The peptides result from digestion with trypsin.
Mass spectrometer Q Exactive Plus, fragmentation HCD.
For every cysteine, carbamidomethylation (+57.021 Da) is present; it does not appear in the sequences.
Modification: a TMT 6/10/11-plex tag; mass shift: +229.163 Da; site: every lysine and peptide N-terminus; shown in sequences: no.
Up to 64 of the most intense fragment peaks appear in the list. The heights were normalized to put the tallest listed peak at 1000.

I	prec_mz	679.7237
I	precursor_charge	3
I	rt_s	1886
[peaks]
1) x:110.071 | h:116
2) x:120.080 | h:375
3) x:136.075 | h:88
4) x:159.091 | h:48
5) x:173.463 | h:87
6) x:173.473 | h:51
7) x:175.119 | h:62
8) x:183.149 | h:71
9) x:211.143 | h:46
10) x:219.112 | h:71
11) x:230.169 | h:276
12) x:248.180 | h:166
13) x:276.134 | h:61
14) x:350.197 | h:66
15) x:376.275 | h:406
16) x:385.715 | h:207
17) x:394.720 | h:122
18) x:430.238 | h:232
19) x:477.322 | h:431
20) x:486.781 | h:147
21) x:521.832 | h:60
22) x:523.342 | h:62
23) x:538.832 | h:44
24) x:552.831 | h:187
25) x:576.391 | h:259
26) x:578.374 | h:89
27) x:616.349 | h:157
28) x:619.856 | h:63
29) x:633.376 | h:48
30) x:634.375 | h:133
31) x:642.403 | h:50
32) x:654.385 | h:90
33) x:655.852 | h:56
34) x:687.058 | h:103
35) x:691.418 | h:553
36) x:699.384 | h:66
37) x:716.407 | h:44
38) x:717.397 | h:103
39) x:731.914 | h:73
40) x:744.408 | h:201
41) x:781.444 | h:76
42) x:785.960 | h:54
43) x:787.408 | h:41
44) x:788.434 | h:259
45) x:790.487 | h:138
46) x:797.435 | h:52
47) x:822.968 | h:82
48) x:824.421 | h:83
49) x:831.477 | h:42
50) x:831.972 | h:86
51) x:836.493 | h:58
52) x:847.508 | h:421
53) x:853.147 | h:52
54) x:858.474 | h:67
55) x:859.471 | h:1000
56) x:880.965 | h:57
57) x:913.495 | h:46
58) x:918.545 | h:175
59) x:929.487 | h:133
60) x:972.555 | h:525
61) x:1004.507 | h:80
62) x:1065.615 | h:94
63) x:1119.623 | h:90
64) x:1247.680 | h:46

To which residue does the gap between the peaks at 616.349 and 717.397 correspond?
Here the gap is 101.048, a match for threonine (T) with its residue mass of 101.048.

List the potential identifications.
GISETAAIFAGVDVTK, probability 99%

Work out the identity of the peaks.
376.275 -> y1 +K; 477.322 -> y2 +T; 576.391 -> y3 +V; 691.418 -> y4 +D; 790.487 -> y5 +V; 847.508 -> y6 +G; 918.545 -> y7 +A; 1065.615 -> y8 +F; 616.349 -> b4; 717.397 -> b5 +T; 788.434 -> b6 +A; 859.471 -> b7 +A; 972.555 -> b8 +I; 1119.623 -> b9 +F; 1247.680 -> b11 +AG; 699.384 -> b5-H2O; 831.477 -> a7; 219.112 -> int(FA); 276.134 -> int(FAG); 120.080 -> imm F; 230.169 -> tag ion

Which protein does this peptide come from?
Succinate dehydrogenase [ubiquinone] flavoprotein subunit, mitochondrial (CTHT_0057970, G0SCP6, Chaetomium thermophilum), residues 383 to 398.